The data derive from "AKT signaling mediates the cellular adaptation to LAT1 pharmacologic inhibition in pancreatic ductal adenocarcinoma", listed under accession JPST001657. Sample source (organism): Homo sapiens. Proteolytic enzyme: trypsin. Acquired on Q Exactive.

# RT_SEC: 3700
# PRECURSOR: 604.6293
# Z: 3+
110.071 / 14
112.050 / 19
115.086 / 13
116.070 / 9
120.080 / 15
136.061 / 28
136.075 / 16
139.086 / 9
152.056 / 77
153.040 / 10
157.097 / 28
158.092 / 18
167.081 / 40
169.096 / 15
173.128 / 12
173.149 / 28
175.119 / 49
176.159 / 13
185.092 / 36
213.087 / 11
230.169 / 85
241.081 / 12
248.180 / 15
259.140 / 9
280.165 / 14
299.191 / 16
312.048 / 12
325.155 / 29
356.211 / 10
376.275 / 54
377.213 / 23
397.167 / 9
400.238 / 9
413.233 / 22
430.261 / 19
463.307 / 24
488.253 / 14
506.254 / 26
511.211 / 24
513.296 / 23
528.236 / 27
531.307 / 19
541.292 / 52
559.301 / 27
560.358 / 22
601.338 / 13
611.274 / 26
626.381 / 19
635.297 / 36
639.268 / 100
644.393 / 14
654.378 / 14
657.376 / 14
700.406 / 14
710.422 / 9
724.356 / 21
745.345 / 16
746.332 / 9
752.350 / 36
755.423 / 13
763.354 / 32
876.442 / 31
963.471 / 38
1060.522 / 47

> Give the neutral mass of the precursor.
Take the m/z, subtract 1.00728, multiply what remains by 3, and you get 1810.866 Da.

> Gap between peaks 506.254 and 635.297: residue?
The gap equals 129.043 and corresponds to glutamate (E), which has a residue mass of 129.043.

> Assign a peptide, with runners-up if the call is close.
[+229.1629]-S[+79.9663]GGQLPSLQEETTR, 99%

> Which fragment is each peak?
639.27 b4, 230.17 cleaved tag, 541.29 b4-H3PO4, 175.12 y1, 1060.52 y9, 963.47 y8, 752.35 b5, 635.30 y5, 763.35 y6, 876.44 y7, 611.27 a4, 506.25 y4, 511.21 b3, 377.21 y3, 413.23 b3-H3PO4, 724.36 a5, 158.09 y1-NH3, 745.35 y6-H2O, 654.38 b5-H3PO4, 356.21 b2-H3PO4, 746.33 y6-NH3, 259.14 y2-NH3, 397.17 b1